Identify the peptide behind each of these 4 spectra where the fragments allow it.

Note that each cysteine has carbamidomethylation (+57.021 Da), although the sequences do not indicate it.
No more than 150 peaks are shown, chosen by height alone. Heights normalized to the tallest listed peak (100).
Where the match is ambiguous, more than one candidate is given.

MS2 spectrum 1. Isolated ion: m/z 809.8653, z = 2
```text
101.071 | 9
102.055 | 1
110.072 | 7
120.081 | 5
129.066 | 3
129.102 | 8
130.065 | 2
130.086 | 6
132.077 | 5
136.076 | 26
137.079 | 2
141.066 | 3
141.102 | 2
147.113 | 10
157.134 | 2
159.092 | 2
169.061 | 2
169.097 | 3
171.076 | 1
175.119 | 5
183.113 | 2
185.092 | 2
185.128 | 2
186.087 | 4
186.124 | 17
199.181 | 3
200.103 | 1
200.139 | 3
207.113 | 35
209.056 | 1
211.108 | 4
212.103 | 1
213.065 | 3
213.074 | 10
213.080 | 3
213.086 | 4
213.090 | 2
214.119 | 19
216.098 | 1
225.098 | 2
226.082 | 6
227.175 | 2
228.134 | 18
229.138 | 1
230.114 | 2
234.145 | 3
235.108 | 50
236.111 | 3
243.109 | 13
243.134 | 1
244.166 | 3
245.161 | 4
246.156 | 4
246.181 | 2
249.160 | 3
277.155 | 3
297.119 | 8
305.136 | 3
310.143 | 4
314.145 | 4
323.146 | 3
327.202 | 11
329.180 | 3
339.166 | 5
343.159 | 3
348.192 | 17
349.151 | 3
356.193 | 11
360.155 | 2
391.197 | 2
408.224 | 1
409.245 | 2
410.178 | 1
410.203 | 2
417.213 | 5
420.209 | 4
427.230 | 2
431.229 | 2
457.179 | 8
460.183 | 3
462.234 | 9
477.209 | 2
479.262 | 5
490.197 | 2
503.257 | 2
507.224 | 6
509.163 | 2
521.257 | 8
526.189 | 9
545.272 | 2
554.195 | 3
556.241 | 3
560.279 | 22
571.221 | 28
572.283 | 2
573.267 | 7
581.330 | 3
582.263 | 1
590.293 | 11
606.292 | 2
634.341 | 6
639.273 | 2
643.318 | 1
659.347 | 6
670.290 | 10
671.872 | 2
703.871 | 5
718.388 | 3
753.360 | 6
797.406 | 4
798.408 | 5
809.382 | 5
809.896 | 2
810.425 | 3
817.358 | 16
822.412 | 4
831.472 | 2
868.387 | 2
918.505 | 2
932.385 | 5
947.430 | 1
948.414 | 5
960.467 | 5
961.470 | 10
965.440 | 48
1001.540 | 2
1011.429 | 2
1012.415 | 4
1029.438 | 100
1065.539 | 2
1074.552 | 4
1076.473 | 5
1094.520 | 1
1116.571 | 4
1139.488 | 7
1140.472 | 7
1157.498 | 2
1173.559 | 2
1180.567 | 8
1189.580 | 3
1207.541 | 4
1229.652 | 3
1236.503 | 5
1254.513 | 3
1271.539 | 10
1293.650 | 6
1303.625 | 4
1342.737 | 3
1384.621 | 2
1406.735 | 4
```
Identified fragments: 101.07 -> imm. Q, 120.08 -> imm. F, 129.10 -> y1-H2O+, 130.09 -> y1-NH3+, 136.08 -> imm. Y, 137.08 -> imm. Y isotope, 147.11 -> y1+, 185.09 -> PD-CO internal, 186.12 -> VN-CO internal, 200.14 -> LN-CO internal, 207.11 -> a2+, 213.09 -> PD internal, 214.12 -> VN internal, 228.13 -> LN internal, 229.14 -> LN internal isotope, 235.11 -> b2+, 236.11 -> b2+ isotope, 243.11 -> NQ internal, 249.16 -> YL-CO internal, 277.16 -> YL internal, 310.14 -> y2+, 348.19 -> b3+, 356.19 -> LNQ internal, 360.16 -> PDF internal, 391.20 -> YLN internal, 457.18 -> y3+, 462.23 -> b4+, 507.22 -> y4-CH4SO+, 554.20 -> y4-NH3+, 571.22 -> y4+, 572.28 -> b5-H2O+, 573.27 -> b5-NH3+, 590.29 -> b5+, 606.29 -> y5-CH4SO+, 670.29 -> y5+, 753.36 -> y6-CH4SO+, 817.36 -> y6+, 868.39 -> y7-CH4SO+, 932.39 -> y7+, 965.44 -> y8-CH4SO+, 1011.43 -> y8-H2O+, 1012.42 -> y8-NH3+, 1029.44 -> y8+, 1139.49 -> y9-H2O+, 1140.47 -> y9-NH3+, 1157.50 -> y9+, 1207.54 -> y10-CH4SO+, 1254.51 -> y10-NH3+, 1271.54 -> y10+, 1384.62 -> y11+
Leading candidate: AYLNQPDFVNM(+15.99)M(+31.99)K, 90%
Modified residues: oxidation on M11 and dioxidation on M12 | Molecular formula: C70H107N17O23S2 | Monoisotopic mass: 1617.7167 Da | Precursor neutral mass: 1617.716 Da

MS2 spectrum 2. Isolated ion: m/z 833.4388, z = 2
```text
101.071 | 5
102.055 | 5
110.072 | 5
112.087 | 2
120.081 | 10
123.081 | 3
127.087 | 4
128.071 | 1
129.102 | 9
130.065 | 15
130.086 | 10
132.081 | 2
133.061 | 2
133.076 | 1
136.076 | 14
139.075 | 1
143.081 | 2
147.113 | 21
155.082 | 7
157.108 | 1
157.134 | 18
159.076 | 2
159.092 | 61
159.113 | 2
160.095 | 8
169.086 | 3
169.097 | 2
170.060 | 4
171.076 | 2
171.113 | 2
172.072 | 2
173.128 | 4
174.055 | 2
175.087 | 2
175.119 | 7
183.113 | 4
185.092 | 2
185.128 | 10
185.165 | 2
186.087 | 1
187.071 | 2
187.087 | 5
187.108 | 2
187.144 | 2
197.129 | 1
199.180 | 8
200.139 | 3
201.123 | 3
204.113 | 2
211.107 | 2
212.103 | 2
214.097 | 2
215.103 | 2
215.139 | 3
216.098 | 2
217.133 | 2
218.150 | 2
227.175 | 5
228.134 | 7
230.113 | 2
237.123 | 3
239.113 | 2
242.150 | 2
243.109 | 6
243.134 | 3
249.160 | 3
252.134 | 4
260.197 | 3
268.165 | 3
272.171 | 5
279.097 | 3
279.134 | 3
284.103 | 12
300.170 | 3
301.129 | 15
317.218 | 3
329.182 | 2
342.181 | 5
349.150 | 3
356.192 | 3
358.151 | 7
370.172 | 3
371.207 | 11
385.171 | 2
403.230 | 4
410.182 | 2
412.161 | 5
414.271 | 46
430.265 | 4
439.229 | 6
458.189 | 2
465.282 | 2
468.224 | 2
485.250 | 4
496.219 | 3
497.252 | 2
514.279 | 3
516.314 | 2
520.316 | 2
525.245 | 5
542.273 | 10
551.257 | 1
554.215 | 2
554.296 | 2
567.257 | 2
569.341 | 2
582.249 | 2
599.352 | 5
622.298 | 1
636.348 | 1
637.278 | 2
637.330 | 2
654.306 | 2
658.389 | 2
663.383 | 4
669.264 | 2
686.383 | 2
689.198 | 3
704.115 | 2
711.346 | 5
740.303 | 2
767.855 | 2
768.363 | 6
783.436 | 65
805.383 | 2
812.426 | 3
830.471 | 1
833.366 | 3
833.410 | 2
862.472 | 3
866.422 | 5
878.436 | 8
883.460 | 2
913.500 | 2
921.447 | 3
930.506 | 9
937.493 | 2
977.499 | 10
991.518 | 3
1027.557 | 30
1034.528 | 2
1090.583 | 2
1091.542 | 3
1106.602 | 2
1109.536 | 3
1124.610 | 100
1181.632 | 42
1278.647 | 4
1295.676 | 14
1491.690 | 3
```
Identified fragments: 101.07 -> imm. Q, 120.08 -> imm. F, 127.09 -> GP-CO internal, 129.10 -> y1-H2O+, 130.09 -> y1-NH3+, 147.11 -> y1+, 155.08 -> GP internal, 157.13 -> a2+, 159.09 -> imm. W, 160.10 -> imm. W isotope, 171.11 -> GI internal, 172.07 -> NG internal, 185.09 -> PS internal, 185.13 -> b2+, 186.09 -> GQ internal, 252.13 -> GPP internal, 260.20 -> y2+, 268.17 -> PGI internal, 300.17 -> IW internal, 301.13 -> WN internal, 317.22 -> y3+, 342.18 -> PPF internal, 358.15 -> WNG internal, 370.17 -> PSGQ internal, 371.21 -> b3+, 414.27 -> y4+, 468.22 -> b4-NH3+, 485.25 -> b4+, 514.28 -> y10++, 525.25 -> b5-NH3+, 542.27 -> b5+, 554.30 -> y11-NH3++, 599.35 -> y6+, 622.30 -> b6-NH3+, 686.38 -> y7+, 783.44 -> y8+, 866.42 -> b8-NH3+, 930.51 -> y9+, 1027.56 -> y10+, 1106.60 -> y11-H2O+, 1124.61 -> y11+, 1181.63 -> y12+, 1278.65 -> y13-NH3+, 1295.68 -> y13+
Leading candidate: AIWNGPPFPSGQPGIK, 99%
Modified residues: none | Molecular formula: C79H116N20O20 | Monoisotopic mass: 1664.8675 Da | Precursor neutral mass: 1664.863 Da

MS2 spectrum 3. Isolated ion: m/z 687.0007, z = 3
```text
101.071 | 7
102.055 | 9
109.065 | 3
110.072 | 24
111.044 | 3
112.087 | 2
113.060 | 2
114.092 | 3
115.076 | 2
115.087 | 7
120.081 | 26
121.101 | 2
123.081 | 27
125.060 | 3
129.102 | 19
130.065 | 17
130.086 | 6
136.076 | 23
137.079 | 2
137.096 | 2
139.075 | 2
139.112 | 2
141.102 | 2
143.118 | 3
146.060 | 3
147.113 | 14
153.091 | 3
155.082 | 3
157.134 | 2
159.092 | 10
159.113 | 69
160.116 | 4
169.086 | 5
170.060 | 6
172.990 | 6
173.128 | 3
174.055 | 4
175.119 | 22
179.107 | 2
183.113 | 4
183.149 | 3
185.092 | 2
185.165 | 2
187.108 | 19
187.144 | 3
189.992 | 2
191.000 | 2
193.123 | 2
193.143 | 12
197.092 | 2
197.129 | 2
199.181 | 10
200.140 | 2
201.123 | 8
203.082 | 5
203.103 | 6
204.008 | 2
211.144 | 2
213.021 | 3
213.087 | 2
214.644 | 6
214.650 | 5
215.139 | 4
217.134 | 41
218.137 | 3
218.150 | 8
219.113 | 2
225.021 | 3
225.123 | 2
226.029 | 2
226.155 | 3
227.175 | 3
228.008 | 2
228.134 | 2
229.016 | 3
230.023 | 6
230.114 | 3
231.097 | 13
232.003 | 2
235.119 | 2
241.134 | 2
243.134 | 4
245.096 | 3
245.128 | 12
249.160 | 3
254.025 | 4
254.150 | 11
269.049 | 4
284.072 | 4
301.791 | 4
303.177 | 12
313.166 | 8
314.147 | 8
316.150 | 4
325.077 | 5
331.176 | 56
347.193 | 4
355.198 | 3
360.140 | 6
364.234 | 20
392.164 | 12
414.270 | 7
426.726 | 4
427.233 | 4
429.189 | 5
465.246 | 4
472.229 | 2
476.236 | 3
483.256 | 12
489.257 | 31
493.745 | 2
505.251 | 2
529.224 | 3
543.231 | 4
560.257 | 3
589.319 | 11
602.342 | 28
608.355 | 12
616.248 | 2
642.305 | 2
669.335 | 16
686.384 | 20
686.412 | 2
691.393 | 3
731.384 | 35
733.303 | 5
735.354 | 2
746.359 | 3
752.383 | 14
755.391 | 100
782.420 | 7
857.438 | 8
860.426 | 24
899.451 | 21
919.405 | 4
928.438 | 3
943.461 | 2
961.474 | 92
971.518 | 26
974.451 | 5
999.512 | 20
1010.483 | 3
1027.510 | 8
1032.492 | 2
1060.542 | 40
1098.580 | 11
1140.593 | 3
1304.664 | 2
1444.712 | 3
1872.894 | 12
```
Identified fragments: 101.07 -> imm. Q, 102.06 -> imm. E, 110.07 -> imm. H, 120.08 -> imm. F, 129.10 -> y1-H2O+, 130.09 -> y1-NH3+, 136.08 -> imm. Y, 137.08 -> imm. Y isotope, 147.11 -> y1+, 159.09 -> imm. W, 159.11 -> a2+, 160.12 -> a2+ isotope, 187.11 -> b2+, 200.14 -> y2-H2O+, 201.12 -> y2-NH3+, 218.15 -> y2+, 347.19 -> y3+, 429.19 -> SGFH internal, 476.24 -> y4+, 505.25 -> y8-H2O++, 589.32 -> y5+, 735.35 -> y6-NH3+, 752.38 -> y6+, 899.45 -> y7+, 919.41 -> b8+, 928.44 -> y15-NH3++, 1010.48 -> y8-NH3+, 1027.51 -> y8+, 1032.49 -> b9+, 1140.59 -> y9+, 1444.71 -> y11+, 1872.89 -> y15+
Leading candidate: SVSGFHNW(+3.99)LQFYLEEAK, 70%
Precursor neutral mass: 2057.980 Da

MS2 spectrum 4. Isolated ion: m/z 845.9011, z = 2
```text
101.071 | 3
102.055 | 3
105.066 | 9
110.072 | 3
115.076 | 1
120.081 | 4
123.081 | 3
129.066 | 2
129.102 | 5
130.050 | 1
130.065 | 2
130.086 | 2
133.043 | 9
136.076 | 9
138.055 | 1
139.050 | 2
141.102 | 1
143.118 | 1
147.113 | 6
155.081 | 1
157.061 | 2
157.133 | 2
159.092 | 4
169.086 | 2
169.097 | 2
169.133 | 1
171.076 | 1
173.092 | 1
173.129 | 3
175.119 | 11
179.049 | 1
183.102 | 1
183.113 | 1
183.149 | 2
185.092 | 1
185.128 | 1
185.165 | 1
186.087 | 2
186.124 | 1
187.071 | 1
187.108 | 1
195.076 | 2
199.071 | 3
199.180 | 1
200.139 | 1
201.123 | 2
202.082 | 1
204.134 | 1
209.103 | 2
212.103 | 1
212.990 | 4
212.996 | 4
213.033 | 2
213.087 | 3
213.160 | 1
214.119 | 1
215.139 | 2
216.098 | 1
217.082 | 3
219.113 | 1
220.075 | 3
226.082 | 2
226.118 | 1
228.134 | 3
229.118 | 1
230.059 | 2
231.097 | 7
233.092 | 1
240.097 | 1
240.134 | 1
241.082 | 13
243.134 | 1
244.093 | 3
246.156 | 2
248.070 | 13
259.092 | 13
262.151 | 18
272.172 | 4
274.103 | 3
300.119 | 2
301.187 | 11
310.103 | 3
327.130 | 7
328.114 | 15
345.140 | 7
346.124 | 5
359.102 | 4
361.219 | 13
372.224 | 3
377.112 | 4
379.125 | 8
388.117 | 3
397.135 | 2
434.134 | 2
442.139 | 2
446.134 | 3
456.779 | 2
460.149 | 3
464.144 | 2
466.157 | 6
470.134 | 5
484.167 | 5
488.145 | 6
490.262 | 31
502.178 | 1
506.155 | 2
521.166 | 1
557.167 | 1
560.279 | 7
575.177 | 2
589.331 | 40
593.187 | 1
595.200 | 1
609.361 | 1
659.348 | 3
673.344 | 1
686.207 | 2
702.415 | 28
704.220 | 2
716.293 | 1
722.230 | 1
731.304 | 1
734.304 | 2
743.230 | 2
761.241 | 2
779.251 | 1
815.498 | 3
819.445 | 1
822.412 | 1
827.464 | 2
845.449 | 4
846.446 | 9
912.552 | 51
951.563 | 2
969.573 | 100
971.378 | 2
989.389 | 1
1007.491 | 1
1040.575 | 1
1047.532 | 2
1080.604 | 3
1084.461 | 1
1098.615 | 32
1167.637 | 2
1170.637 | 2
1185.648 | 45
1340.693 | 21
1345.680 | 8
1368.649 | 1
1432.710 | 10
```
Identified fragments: no assignments
Leading candidate: unassigned
Precursor neutral mass: 1689.788 Da

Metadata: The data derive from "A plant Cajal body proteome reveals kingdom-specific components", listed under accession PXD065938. Sample origin: Nicotiana benthamiana. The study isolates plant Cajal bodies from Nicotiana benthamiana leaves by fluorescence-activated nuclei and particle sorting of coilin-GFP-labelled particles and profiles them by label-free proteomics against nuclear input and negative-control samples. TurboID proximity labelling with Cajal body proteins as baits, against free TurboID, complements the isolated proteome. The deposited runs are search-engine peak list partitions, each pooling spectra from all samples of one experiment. The peptides come from proteins digested with trypsin. Processing: isotope clusters collapsed and converted to charge 1; other peaks left as measured.